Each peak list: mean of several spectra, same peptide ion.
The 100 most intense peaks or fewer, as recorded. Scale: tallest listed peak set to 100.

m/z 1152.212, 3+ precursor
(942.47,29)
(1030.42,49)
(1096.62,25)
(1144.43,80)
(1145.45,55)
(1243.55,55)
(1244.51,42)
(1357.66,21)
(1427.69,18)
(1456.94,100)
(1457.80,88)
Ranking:
* ENGIEPYVTLFHWDTPQALVDSYGGFLDDR | weak
Peak annotations:
  942.47 y8
  1096.62 y19^2
  1144.43 y10
  1145.45 y10 iso1
  1243.55 y11
  1244.51 y11 iso1
  1427.69 y13
  1456.94 y25^2

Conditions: The analysed material came from Zea mays. Fragmentation method: HCD. Fragment tolerance: 0.5 m/z.